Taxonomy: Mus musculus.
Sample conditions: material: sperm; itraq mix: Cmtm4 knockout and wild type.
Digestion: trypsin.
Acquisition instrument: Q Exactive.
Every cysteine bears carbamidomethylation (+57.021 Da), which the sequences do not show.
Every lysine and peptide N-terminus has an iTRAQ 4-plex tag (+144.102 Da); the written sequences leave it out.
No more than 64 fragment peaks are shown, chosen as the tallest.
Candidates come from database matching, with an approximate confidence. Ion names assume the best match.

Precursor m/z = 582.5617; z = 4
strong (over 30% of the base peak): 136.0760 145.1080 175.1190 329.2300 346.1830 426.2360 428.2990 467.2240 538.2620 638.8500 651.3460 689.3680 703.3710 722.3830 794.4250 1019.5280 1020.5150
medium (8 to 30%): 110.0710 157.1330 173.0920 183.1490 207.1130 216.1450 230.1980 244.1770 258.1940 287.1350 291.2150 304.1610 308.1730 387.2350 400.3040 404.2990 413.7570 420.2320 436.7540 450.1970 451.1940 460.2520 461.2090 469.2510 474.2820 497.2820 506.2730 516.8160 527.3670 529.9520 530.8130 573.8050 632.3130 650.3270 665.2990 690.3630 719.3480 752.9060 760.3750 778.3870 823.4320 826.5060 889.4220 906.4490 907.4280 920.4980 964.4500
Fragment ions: H immonium at 110.0710, Y immonium at 136.0760, tag ion at 145.1080, TA internal at 173.0920, y1 at 175.1190, y2-NH3 at 287.1350, y2 at 304.1610, b1 at 308.1730, b4++ at 413.7570, b8+++ at 426.2360, y3-NH3 at 450.1970, PHTD internal at 451.1940, y3 at 467.2240, b9+++ at 469.2510, b6++ at 530.8130, y4 at 538.2620, b8++ at 638.8500, y5 at 651.3460, b9++ at 703.3710, y6 at 722.3830, b10++ at 752.9060, b11-H2O++ at 794.4250, y7 at 823.4320, b4 at 826.5060
Best match: YVFKPHTDEVTALAYER
P(correct): 0.99
Modifications: only the fixed ones
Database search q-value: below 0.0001
Protein: Cilia- and flagella-associated protein 44 (Cfap44, E9Q5M6)
Taxon: Mus musculus
Observed mass: 2326.218 Da
Order not shown by the fragments: V2-K4, P5-H6, T7-D8